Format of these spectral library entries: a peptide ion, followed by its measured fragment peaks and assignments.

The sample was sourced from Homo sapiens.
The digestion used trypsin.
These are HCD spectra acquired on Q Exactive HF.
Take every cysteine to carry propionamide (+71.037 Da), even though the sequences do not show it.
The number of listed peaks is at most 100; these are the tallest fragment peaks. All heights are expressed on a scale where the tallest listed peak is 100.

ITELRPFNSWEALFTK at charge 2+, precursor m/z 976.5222
[136.08,62%]
[147.11,71%] [y1]
[159.09,44%] [immonium W]
[173.13,33%]
[175.12,54%]
[185.09,20%]
[185.17,26%]
[197.13,44%] [b2-H2O]
[199.18,20%]
[201.12,32%]
[211.14,24%]
[213.16,20%]
[215.14,43%] [b2]
[219.15,32%]
[226.12,28%]
[227.10,23%]
[230.15,28%] [y2-H2O]
[235.11,35%]
[242.15,24%]
[243.13,31%]
[247.14,49%]
[248.16,84%] [y2]
[258.11,19%]
[272.17,31%]
[277.12,25%]
[310.21,22%]
[376.19,66%]
[393.23,19%]
[395.23,71%] [y3]
[442.27,30%]
[456.32,63%]
[508.31,32%] [y4]
[521.24,20%]
[579.34,22%]
[613.36,42%] [b5]
[621.34,23%]
[682.41,59%]
[687.35,81%] [b11++]
[722.87,50%] [b12++]
[736.36,47%]
[761.43,69%]
[783.48,50%]
[804.93,38%] [y13++]
[851.39,48%]
[898.50,20%]
[912.42,24%]
[932.48,20%]
[944.99,57%]
[948.48,20%]
[954.49,23%]
[958.51,25%]
[967.51,61%] [p-H2O++]
[979.46,45%]
[983.47,22%]
[988.49,19%]
[994.52,19%]
[1023.47,37%]
[1024.46,19%]
[1027.58,20%]
[1040.48,27%]
[1058.56,35%] [b9]
[1090.54,26%]
[1091.55,28%]
[1092.54,65%]
[1103.61,26%]
[1128.62,19%]
[1135.57,26%]
[1136.56,32%]
[1149.59,32%]
[1150.05,26%]
[1153.58,34%]
[1154.56,24%]
[1174.61,20%]
[1202.67,19%]
[1206.10,19%]
[1207.57,66%]
[1216.67,24%]
[1231.61,20%]
[1244.64,31%] [b10]
[1256.64,20%]
[1277.60,19%]
[1278.60,100%]
[1331.66,20%]
[1339.67,37%] [y11]
[1351.64,19%]
[1352.65,27%]
[1373.69,81%] [b11]
[1391.68,51%]
[1417.73,26%]
[1444.72,71%] [b12]
[1445.75,48%]
[1478.72,83%]
[1529.81,36%] [a13]
[1557.81,92%] [b13]
[1558.83,50%]
[1577.80,27%]
[1676.89,43%] [a14]
[1704.87,64%] [b14]
[1706.86,19%]
[1805.93,20%] [b15]
How sure: firm

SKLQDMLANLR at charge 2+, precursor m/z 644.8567
[101.07,14%] [immonium Q]
[102.06,6%]
[104.05,7%] [immonium M]
[110.07,26%]
[120.08,38%]
[129.10,64%]
[130.07,11%]
[130.09,11%]
[136.08,100%]
[143.12,6%]
[147.11,18%]
[159.08,5%]
[159.09,36%]
[169.10,4%]
[169.13,5%]
[171.11,6%]
[173.13,8%]
[175.12,25%] [y1]
[177.10,5%]
[181.06,5%]
[183.11,4%]
[185.06,5%]
[187.09,5%]
[187.14,5%]
[189.09,7%]
[198.09,4%]
[198.12,4%] [b2-H2O]
[199.11,8%] [b2-NH3]
[200.14,5%]
[201.12,11%]
[215.14,6%]
[216.10,5%]
[216.13,26%] [b2]
[219.11,6%]
[226.08,10%]
[227.07,5%]
[227.10,10%]
[229.12,4%]
[244.09,19%]
[246.16,5%]
[249.16,12%]
[255.15,5%]
[267.12,5%]
[270.18,4%]
[272.18,15%]
[277.16,9%]
[288.20,5%] [y2]
[290.13,12%]
[311.21,9%] [b3-H2O]
[312.16,4%]
[318.13,10%]
[329.22,10%] [b3]
[334.14,12%]
[339.17,6%]
[352.15,5%]
[357.18,16%] [LQD internal]
[359.19,5%]
[402.24,7%]
[416.21,7%]
[459.26,20%]
[473.28,9%] [y4]
[475.22,8%]
[491.24,5%]
[502.23,6%]
[503.22,10%]
[543.33,4%]
[547.78,4%]
[563.29,9%]
[586.37,6%] [y5]
[596.32,7%]
[601.34,4%] [y10++]
[626.36,4%]
[627.35,9%]
[632.82,4%]
[633.28,9%]
[634.27,4%]
[640.82,6%]
[658.30,6%]
[675.35,4%]
[693.37,20%]
[710.32,9%]
[717.41,14%] [y6]
[759.40,11%]
[766.31,5%]
[780.40,6%]
[823.40,15%]
[832.43,26%] [y7]
[872.49,9%]
[875.50,4%]
[894.44,7%]
[936.49,10%]
[943.48,6%] [y8-NH3]
[948.47,4%]
[960.49,35%] [y8]
[981.48,29%]
[983.49,4%] [b9-H2O]
[1035.56,6%]
[1073.58,35%] [y9]
[1094.56,16%]
[1099.56,5%]
How sure: firm